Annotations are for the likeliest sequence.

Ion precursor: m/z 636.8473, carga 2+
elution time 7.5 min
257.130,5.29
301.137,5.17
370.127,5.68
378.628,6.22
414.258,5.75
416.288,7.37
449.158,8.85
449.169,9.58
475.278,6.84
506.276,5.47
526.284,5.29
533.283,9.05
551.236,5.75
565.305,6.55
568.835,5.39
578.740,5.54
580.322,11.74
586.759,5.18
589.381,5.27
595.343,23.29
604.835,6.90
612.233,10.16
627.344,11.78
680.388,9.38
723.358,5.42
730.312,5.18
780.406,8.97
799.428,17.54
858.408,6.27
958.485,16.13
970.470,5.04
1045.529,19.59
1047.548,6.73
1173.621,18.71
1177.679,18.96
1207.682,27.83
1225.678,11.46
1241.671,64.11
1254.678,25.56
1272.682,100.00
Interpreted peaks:
416.288 y4
680.388 y6
958.485 y8
1045.529 y9
1173.621 y10
526.284 b9-H2O++
1272.682 p
Peptide: VKSDYTYVLGK
Probability correct: 0.90
Mods: none | Chemical formula: C59H93N13O18 | Calculated mass: 1271.6762 Da | Matched intensity: 32% | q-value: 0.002 | Measured neutral mass: 1271.680 Da

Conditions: The protease here was trypsin.